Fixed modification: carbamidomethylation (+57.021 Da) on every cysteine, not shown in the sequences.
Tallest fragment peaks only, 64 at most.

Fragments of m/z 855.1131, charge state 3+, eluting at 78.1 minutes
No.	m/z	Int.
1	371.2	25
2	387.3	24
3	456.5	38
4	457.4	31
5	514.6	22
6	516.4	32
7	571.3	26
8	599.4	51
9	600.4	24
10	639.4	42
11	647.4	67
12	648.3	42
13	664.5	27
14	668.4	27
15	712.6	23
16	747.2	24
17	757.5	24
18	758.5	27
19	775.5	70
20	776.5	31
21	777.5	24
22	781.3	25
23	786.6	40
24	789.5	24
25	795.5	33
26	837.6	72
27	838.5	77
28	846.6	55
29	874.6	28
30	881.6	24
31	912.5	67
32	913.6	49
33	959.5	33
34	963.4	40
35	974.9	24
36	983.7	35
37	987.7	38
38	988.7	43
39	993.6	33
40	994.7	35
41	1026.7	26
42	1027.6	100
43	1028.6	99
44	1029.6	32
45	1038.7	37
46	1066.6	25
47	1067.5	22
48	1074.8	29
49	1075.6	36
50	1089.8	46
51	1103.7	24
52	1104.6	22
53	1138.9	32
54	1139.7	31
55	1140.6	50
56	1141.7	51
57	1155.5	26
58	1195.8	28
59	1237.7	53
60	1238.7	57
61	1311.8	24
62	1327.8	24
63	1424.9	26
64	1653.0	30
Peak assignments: 387.3 = y3 +VIR; 516.4 = y4 +E; 647.4 = y5 +M; 775.5 = y6 +Q; 912.5 = y7 +H; 1027.6 = y8 +D; 514.6 = y8++; 1140.6 = y9 +I; 371.2 = b3 +TLR; 599.4 = b5 +LD; 874.6 = b7 +QF; 987.7 = b8 +I; 1237.7 = b10 +SY; 712.6 = b11++ +W; 1138.9 = b18++; 757.5 = y6-H2O; 758.5 = y6-NH3; 600.4 = b5 13C; 776.5 = y6 13C; 913.6 = y7 13C
Call: TLRLDQFISYWIDHQMEVIR, 99%
Formula: C117H179N31O32S; Calculated mass: 2562.3053 Da; Intensity explained: 35%; Cleavages seen: 13 of 19; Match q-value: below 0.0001; Protein match: DNA gyrase subunit A (gyrA, U1FDX8); Species: Cutibacterium granulosum; Residues the ladder does not order: T1-R3, L4-D5, Q6-F7, S9-Y10, I19-R20

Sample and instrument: The sample under study is from Cutibacterium granulosum DSM 20700. Enzyme used for proteolysis: trypsin. Setup: Orbitrap Fusion Lumos, CID. Fragments were measured at unit resolution, so match them within 0.5 m/z.